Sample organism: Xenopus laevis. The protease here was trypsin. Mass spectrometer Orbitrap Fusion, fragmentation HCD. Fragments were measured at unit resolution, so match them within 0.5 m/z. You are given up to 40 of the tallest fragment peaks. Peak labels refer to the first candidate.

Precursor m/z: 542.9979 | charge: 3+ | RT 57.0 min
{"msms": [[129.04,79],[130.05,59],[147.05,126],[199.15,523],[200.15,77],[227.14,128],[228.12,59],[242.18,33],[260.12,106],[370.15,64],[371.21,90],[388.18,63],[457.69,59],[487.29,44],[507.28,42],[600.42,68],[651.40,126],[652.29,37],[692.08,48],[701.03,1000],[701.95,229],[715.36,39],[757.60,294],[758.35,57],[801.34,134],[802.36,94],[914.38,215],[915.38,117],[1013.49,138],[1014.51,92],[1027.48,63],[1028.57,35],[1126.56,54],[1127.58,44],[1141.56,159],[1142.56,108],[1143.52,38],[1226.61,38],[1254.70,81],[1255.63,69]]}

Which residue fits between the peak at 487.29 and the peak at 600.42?
Gap 113.13: leucine or isoleucine (L/I), residue mass 113.08.

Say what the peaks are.
147.05 y1, 260.12 y2, 388.18 y3, 487.29 y4, 600.42 y5, 715.36 y6, 651.40 y11^2+, 701.03 y12^2+, 757.60 y13^2+, 227.14 b2, 1027.48 b9, 129.04 y1-18, 242.18 y2-18, 370.15 y3-18, 371.21 y3-17, 692.08 y12-18^2+, 199.15 a2, 1028.57 b9 iso1

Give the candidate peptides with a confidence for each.
* IIVTRSEIDLVQIK (99%)

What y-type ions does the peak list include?
y1, y2, y3, y4, y5, y6, y11, y12 and y13.

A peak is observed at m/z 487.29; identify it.
The ion y4 gives the peak at m/z 487.29; it corresponds to the last 4 residues (VQIK), charge 1+.

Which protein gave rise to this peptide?
Annexin A7 (anxa7, Q92125), residues 466 to 479 (not unique: other genes encoding it, 1).

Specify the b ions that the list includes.
b2 and b9.